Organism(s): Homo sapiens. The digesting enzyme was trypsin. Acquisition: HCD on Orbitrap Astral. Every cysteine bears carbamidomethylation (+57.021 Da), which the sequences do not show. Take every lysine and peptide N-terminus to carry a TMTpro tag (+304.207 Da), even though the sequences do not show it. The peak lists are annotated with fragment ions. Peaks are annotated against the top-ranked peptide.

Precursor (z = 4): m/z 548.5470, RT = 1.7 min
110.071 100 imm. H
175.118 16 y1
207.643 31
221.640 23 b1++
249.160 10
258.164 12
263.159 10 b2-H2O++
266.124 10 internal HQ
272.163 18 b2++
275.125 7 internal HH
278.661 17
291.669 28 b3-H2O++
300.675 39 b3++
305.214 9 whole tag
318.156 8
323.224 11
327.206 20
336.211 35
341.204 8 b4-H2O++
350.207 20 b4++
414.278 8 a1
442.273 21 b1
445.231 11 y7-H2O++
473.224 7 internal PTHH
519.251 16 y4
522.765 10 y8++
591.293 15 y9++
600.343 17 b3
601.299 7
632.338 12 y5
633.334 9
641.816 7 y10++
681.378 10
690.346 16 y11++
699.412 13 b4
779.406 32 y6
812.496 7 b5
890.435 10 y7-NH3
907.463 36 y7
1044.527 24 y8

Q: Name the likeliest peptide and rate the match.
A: HTGVIPTHHQFITNER
Confidence in the match: 99%
Also possible: none

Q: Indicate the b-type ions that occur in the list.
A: b1, b2, b3, b4 and b5.

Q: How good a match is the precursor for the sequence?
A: Compared with the calculated m/z (548.5477), the error amounts to -1.4 ppm.

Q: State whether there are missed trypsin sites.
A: No missed sites.